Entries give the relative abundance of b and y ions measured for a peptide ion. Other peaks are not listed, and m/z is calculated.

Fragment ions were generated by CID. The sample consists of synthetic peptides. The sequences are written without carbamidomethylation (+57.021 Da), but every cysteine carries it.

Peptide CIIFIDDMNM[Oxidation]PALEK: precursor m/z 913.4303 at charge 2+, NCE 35
1. 387.206=1666 b3
2. 534.274=3333 b4
3. 557.329=6665 y5
4. 647.359=1666 b5
5. 704.365=1666 y6
6. 776.873=1666 y13^2
7. 818.408=3333 y7
8. 877.412=1666 b7
9. 1064.475=3333 y9
10. 1179.502=10000 y10
11. 1269.531=5000 b10
12. 1292.586=5000 y11
13. 1439.655=5000 y12
14. 1550.705=3333 b13

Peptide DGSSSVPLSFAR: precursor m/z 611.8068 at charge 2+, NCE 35
1. 246.156=100 y2
2. 260.088=100 b3
3. 347.120=100 b4
4. 393.224=300 y3
5. 434.152=200 b5
6. 480.257=500 y4
7. 525.783=100 y10^2
8. 533.220=2100 b6
9. 690.393=10000 y6
10. 743.357=200 b8
11. 789.462=1000 y7
12. 830.389=100 b9
13. 876.494=900 y8
14. 963.526=400 y9

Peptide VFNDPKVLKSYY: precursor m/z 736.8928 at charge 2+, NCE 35
1. 247.144=1300 b2
2. 345.145=1300 y2
3. 361.187=600 b3
4. 432.177=400 y3
5. 457.261=100 b8^2
6. 476.214=4099 b4
7. 499.289=1899 y8^2
8. 521.308=300 b9^2
9. 556.803=100 y9^2
10. 560.271=1700 y4
11. 564.824=1400 b10^2
12. 573.267=500 b5
13. 613.824=1899 y10^2
14. 646.356=3701 b11^2
15. 673.356=1500 y5
16. 687.359=1899 y11^2
17. 701.362=700 b6
18. 772.424=700 y6
19. 800.430=1700 b7
20. 900.519=300 y7
21. 913.514=3701 b8
22. 997.572=10000 y8
23. 1041.609=3101 b9
24. 1112.599=600 y9
25. 1128.641=1000 b10
26. 1226.642=800 y10